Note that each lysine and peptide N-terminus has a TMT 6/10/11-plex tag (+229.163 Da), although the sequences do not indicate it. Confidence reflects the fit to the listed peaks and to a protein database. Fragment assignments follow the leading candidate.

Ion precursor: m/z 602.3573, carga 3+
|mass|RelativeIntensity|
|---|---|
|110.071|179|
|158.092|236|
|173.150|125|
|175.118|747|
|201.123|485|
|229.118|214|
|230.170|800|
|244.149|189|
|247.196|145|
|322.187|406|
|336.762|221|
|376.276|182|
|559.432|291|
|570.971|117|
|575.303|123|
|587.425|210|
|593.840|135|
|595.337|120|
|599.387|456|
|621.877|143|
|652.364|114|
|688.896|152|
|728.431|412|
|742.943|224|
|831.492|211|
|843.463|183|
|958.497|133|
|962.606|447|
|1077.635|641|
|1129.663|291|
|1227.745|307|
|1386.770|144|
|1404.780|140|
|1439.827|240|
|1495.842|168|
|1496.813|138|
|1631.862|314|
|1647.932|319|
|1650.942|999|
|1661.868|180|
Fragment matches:
175.118	y1+
599.387	y5+
728.431	y6+
843.463	y7+
958.497	y8+
587.425	b1+
962.606	b4+
1077.635	b5+
652.364	b7++
1404.780	b8+
158.092	y1-NH3+
595.337	b6-NH3++
1386.770	b8-H2O+
559.432	a1+
230.170	tag ion
Proposed sequence: KIFDDEPTIIR
Certainty: 0.99
Modifications: only the fixed ones | Chemical formula: C77[13C]8H139N17[15N]2O23 | Theoretical neutral mass: 1804.0500 Da | Precursor mass error: +0.0 ppm | Backbone bonds with an ion: 8 of 10 | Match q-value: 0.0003 | Stretches of unproven order: I2-F3

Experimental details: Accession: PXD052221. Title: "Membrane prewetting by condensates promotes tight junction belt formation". The sample analysed here came from Canis lupus familiaris. Experimental condition: strain: MDCK-II. Digestion enzyme: trypsin. Mass spectrometer used: Orbitrap Fusion Lumos.